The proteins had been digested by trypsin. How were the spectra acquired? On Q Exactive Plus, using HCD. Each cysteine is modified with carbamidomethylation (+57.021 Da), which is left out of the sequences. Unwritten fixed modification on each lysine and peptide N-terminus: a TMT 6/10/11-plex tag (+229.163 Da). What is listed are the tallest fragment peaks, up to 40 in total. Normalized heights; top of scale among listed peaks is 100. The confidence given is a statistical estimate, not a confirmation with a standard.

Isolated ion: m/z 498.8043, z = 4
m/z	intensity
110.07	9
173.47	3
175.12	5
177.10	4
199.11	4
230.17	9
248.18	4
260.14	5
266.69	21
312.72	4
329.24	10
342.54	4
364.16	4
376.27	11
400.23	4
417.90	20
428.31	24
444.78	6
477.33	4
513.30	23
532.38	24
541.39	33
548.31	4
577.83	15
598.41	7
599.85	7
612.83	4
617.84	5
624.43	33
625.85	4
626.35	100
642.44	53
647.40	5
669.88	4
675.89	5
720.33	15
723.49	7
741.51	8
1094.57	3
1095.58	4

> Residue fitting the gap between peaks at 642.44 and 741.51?
The residue mass of valine (V) is 99.07, which matches the gap of 99.07.

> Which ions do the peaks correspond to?
175.12 -> y(1), 532.38 -> y(2), 266.69 -> y(2)++, 647.40 -> y(3), 444.78 -> y(5)++, 513.30 -> y(6)++, 342.54 -> y(6)+++, 577.83 -> y(7)++, 626.35 -> y(8)++, 417.90 -> y(8)+++, 675.89 -> y(9)++, 329.24 -> b(1), 428.31 -> b(2), 541.39 -> b(3), 642.44 -> b(4), 741.51 -> b(5), 617.84 -> y(8)-NH3++, 624.43 -> b(4)-H2O, 723.49 -> b(5)-H2O, 364.16 -> internal PEH, 720.33 -> internal PEHLQN[Deamidated], 110.07 -> imm. H, 230.17 -> intact tag

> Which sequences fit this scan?
VVLTVPEHLQN[Deamidated]KR
Conf.: 99%
Competing matches: -

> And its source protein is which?
Alpha-mannosidase (CTHT_0067100, G0SGP6, Chaetomium thermophilum), residues 108 to 120.

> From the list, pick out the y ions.
y1, y2, y3, y5, y6, y7, y8 and y9.